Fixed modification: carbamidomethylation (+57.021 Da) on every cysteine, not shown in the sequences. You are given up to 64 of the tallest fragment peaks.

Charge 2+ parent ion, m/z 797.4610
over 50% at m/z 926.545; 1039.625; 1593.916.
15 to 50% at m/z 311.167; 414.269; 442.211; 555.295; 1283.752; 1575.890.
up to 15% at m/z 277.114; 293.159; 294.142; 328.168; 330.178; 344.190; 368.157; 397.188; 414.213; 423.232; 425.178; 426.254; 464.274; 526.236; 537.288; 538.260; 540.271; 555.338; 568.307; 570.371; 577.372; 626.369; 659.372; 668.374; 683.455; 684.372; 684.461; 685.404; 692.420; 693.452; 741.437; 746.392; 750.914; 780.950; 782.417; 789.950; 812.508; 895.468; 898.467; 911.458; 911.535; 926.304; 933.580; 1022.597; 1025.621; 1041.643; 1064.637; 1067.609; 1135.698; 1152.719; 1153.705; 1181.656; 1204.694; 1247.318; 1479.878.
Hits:
1. NPVMILNELRPGLK (confidence 99%)
Theoretical neutral mass: 1592.9072 Da | Error: +0.1 ppm | Matched intensity: 74% | Source protein: Double-stranded RNA-specific editase 1 (ADARB1, P78563) | Protein positions: 235-248 | Species: Homo sapiens | Order not shown by the fragments: P2-V3, P11-K14
Explained peaks: b3-H2O = 293.159; b3-NH3 = 294.142; b3 = 311.167; internal PVM = 328.168; a4 = 414.213; y4 = 414.269; b4-NH3 = 425.178; b4 = 442.211; b5-H2O = 537.288; b5-NH3 = 538.260; b5 = 555.295; y5 = 570.371; b6 = 668.374; y6 = 683.455; b7 = 782.417; y7 = 812.508; b8 = 911.458; y8 = 926.545; y9-NH3 = 1022.597; y9 = 1039.625; y10-NH3 = 1135.698; y10 = 1152.719; y11 = 1283.752; y13 = 1479.878; prec = 1593.916

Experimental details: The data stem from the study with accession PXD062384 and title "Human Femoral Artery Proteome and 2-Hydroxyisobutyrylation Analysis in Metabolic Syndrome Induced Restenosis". Sample from Homo sapiens. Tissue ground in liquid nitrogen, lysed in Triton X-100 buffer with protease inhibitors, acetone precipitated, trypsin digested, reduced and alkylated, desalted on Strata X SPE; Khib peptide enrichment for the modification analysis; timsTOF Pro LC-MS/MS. Cleaved with trypsin. The mass spectrometer used for acquisition was timsTOF Pro. Fragment m/z values are singly charged equivalents where a charge could be assigned, and as recorded otherwise.